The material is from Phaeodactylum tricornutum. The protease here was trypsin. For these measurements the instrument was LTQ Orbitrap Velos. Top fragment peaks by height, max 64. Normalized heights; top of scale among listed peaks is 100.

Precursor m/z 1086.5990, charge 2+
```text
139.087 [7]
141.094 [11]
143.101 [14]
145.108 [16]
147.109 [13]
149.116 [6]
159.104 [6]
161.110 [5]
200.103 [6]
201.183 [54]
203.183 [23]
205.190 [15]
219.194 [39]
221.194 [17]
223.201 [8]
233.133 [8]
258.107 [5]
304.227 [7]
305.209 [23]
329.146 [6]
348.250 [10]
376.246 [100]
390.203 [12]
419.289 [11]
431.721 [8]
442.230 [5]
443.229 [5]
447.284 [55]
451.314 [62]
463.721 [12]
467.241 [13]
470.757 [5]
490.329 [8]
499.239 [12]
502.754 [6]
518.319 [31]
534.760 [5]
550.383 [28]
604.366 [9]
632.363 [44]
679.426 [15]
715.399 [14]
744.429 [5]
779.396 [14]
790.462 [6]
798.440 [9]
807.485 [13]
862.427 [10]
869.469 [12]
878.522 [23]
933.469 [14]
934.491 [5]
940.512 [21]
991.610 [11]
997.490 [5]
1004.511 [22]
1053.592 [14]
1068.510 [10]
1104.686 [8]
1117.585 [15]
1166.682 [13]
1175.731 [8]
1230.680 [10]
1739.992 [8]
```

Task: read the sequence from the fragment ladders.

Precursor m/z = 1086.5990, charge = 2+, neutral mass = 2171.183 Da.

y ladder, read from the C-terminal end, beginning with water plus a proton (19.018):
y1 451.314: +432.296 = K(+304.21)
y2 550.383: +99.069 = V
y3 679.426: +129.043 = E
y4 807.485: +128.059 = Q
y5 878.522: +71.037 = A
y6 991.610: +113.088 = L/I
y7 1104.686: +113.076 = L/I
y8 1175.731: +71.045 = A
Final y -> MH+: 996.46 = an open gap

b ions: N-terminus first, starting mass one proton (1.007):
b1 376.246: +375.239 = A with the terminal +304.21
b2 447.284: +71.038 = A
b3 518.319: +71.035 = A
b4 632.363: +114.044 = N
b5 779.396: +147.033 = M(+15.99)
b? 1068.510: +289.114 = an open gap

Across the two ladders, b 779.396 to the complement of y 1175.731: 218.07 = possibly A + M(+15.99), or M + S (order not shown)

From these steps alone: [iTRAQ8plex]-AAANM[Oxidation]{218.07}ALLAQEVK[iTRAQ8plex]. Any L could be I.

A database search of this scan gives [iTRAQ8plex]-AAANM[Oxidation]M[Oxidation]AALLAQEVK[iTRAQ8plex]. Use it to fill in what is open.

The gap of 218.07 is M[Oxidation]A, calculated 218.073.
The whole peptide comes to 2171.190 Da, against 2171.183 measured.

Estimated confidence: high, 99%
Marked peaks: internal-AQ = 200.103, internal-QE = 258.107, intact tag = 305.209, internal-AQE = 329.146, a1 = 348.250, b1 = 376.246, a2 = 419.289, internal-LAQE = 442.230, b2 = 447.284, y1 = 451.314, a3 = 490.329, b3 = 518.319, y2 = 550.383, a4 = 604.366, b4 = 632.363, y3 = 679.426, b5-64 = 715.399, b5 = 779.396, y4-17 = 790.462, y4 = 807.485, y5 = 878.522, b7-64 = 933.469, y6 = 991.610, b8-64 = 1004.511, b8 = 1068.510, y7 = 1104.686, b9-64 = 1117.585, y8 = 1175.731, b10-64 = 1230.680